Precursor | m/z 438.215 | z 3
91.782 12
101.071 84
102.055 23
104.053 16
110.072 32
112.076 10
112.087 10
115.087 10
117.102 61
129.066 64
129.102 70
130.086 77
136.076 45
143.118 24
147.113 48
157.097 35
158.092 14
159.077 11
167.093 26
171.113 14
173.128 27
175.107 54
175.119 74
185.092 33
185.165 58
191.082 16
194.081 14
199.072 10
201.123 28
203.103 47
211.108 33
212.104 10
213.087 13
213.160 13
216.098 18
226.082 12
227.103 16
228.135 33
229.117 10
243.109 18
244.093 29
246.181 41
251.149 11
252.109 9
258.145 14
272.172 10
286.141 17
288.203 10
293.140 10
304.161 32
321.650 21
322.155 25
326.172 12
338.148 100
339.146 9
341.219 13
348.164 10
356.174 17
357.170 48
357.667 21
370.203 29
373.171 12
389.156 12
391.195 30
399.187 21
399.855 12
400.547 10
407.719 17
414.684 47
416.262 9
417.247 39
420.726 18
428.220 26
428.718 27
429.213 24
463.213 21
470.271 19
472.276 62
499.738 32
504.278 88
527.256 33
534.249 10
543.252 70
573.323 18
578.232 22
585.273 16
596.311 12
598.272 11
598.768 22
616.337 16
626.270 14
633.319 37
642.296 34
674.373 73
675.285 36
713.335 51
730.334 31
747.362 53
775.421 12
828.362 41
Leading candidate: VQSGLDAGH[+57.0215]SER, fairly high, 90%
Modifications: carbamidomethylation on H9 | Chemical formula: C52H85N19O21 | Theoretical neutral mass: 1311.6167 Da | Explained intensity: 30% | Bond coverage: 9 of 11 | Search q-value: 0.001 | Taxon: Mus musculus | Measured neutral mass: 1311.623 Da | Order not shown by the fragments: V1-Q2, G4-L5
Annotated peaks:
mz,ion
101.071,imm(Q)
102.055,imm(E)
110.072,imm(H)
112.087,imm(R-NH3)
158.092,y1-NH3
175.119,y1
211.108,b2-NH3
228.135,b2
244.093,DAG internal
258.145,SGL internal
286.141,GLD internal
293.140,y4^2+
304.161,y2
321.650,y5^2+
348.164,y6-H2O^2+
357.170,y6^2+
373.171,SGLD internal
391.195,y3
414.684,y7^2+
499.738,y9^2+
534.249,y10-H2O^2+
543.252,y10^2+
585.273,y4
598.272,y11-H2O^2+
598.768,y11-NH3^2+
642.296,y5
713.335,y6
828.362,y7

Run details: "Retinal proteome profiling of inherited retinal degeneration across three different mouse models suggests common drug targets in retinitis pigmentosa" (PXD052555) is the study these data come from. Sample species: Mus musculus. Enzymatic digestion was performed using trypsin. Acquisition: HCD on Q Exactive.